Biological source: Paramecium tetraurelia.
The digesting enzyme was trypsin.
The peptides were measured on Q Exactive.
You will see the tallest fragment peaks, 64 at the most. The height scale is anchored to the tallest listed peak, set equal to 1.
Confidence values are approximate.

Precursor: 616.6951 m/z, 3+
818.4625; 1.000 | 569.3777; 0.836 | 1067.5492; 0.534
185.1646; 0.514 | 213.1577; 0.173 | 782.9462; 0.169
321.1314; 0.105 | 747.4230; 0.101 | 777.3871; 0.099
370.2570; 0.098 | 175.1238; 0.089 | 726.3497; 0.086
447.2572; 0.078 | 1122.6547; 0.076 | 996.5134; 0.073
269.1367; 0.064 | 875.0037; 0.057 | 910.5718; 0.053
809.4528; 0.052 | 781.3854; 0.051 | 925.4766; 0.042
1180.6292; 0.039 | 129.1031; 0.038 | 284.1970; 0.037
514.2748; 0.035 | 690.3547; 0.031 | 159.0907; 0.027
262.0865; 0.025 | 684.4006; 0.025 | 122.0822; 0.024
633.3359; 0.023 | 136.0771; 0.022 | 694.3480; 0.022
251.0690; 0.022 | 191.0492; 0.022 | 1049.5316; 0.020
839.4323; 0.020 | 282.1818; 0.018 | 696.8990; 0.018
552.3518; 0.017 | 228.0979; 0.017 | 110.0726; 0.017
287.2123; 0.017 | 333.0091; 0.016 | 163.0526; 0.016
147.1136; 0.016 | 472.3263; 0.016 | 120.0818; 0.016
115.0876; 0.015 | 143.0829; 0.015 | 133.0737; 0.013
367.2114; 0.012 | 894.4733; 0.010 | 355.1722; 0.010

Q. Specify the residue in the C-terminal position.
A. The residue is arginine (R).

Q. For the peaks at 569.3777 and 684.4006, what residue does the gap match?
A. The spacing of 115.0229 matches aspartate (D), whose residue mass is 115.0269.

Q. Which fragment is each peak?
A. 472.3263 -> y4, 569.3777 -> y5, 684.4006 -> y6, 910.5718 -> y8, 1122.6547 -> y10, 696.8990 -> y12 2+, 747.4230 -> y13 2+, 782.9462 -> y14 2+, 818.4625 -> y15 2+, 875.0037 -> y16 2+, 213.1577 -> b2, 284.1970 -> b3, 552.3518 -> y5-NH3, 809.4528 -> y15-H2O 2+, 185.1646 -> a2, 115.0876 -> AA-CO internal, 143.0829 -> AA internal, 282.1818 -> PAL internal

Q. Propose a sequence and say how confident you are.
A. VIAATNRPDILDPALLR, near certain

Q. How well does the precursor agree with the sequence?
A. From the calculated m/z, 616.6949, an error of +0.3 ppm follows.

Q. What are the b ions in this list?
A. b2 and b3.

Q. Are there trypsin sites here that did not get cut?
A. No missed cleavages.